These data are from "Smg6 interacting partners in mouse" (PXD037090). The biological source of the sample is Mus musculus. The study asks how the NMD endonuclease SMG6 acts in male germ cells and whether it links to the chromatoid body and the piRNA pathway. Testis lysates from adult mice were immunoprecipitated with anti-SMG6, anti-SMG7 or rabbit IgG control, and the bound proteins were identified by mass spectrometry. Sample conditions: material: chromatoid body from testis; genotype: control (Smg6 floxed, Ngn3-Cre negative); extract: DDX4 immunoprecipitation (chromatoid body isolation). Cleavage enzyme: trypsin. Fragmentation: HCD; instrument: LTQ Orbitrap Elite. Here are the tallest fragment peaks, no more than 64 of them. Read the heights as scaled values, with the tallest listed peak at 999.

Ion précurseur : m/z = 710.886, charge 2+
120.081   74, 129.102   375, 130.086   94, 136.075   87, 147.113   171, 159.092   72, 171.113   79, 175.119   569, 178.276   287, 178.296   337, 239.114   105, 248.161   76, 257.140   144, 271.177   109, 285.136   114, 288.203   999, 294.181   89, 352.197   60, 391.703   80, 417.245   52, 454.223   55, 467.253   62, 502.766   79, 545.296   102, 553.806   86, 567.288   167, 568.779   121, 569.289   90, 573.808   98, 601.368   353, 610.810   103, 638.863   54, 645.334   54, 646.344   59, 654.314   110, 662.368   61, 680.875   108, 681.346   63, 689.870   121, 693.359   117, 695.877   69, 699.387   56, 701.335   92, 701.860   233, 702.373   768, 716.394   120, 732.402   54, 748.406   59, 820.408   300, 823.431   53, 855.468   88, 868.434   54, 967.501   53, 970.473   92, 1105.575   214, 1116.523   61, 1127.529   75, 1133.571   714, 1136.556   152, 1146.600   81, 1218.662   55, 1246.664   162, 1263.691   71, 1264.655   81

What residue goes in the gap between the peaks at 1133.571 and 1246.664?
Difference 113.093, in line with leucine or isoleucine (L/I) (residue mass 113.084).

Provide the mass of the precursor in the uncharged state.
In daltons, 1419.757, from (m/z − 1.00728) × 2.

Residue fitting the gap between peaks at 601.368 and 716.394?
That is a gap of 115.026, so it matches aspartate (D) (residue mass 115.027).

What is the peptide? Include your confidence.
* SGLGPHRDLAELR (0.99)

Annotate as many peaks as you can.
{"175.119": "y1", "288.203": "y2", "417.245": "y3", "601.368": "y5", "716.394": "y6", "553.806": "y9(2+)", "638.863": "y11(2+)", "820.408": "b8", "467.253": "b9(2+)", "502.766": "b10(2+)", "1133.571": "b11", "567.288": "b11(2+)", "1246.664": "b12", "271.177": "y2-NH3", "855.468": "y7-NH3", "545.296": "y9-NH3(2+)", "1146.600": "y10-NH3", "573.808": "y10-NH3(2+)", "1105.575": "a11", "1218.662": "a12", "702.373": "precursor-NH3(2+)", "171.113": "int(GL)"}

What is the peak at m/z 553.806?
mz=553.806; ion=y9(2+); description=the last 9 residues (PHRDLAELR), charge 2+

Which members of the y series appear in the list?
y1, y2, y3, y5, y6, y9 and y11.

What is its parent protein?
Centrosomal protein of 72 kDa (Cep72, Q9D3R3), residues 18 to 30.

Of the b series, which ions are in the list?
b8, b9, b10, b11 and b12.